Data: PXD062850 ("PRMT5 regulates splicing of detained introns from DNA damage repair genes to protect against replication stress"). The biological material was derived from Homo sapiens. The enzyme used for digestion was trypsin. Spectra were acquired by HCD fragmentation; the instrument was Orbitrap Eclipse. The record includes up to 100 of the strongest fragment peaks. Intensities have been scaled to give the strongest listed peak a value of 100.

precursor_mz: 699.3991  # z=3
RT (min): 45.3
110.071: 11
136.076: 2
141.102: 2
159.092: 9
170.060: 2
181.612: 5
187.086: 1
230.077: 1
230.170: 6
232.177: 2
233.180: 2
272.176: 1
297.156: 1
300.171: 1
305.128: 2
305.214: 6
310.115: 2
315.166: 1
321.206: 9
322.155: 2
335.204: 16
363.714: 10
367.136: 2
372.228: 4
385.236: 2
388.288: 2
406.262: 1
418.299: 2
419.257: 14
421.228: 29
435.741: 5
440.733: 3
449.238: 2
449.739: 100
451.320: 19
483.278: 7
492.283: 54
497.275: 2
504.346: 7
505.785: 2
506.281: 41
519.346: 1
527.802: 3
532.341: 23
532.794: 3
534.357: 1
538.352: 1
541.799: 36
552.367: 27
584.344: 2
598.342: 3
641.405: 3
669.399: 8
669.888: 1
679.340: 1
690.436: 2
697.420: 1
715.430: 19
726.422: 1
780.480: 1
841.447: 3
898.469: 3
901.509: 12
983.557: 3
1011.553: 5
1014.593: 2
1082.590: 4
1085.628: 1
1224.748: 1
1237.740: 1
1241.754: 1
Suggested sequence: [+304.2071]-NLHGDGLAIWYTK[+304.2071]
Certainty: very strong
Also possible: nothing close
Mods: a TMTpro tag on the N-terminus and a TMTpro tag on K13
Molecular formula: C85[13C]14H152N20[15N]4O25
Calculated mass: 2095.1712 Da
Bond coverage: 12 of 12
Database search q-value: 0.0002
Protein match: VIP36-like protein (LMAN2L, Q9H0V9)
Position in protein: 124-136
Residues the ladder does not order: none
Peaks accounted for: 449.739: b6++, 506.281: b7++, 541.799: b8++, 421.228: b5++, 552.367: y2, 532.341: b2, 715.430: y3, 451.320: y1, 335.204: b3++, 419.257: b1, 901.509: y4, 110.071: immonium H, 363.714: b4++, 159.092: immonium W, 669.399: b3, 504.346: a2, 305.214: whole tag, 1011.553: b7, 1082.590: b8, 641.405: a3, 898.469: b6, 841.447: b5, 598.342: b9++, 532.794: b8-H2O++, 440.733: b6-H2O++, 983.557: a7, 1014.593: y5, 497.275: b7-H2O++, 367.136: internal-HGDG, 136.076: immonium Y, 310.115: internal-HGD, 697.420: y3-H2O, 534.357: y2-H2O, 272.176: internal-IW-CO, 230.077: internal-GDG, 1085.628: y6, 726.422: b4, 300.171: internal-IW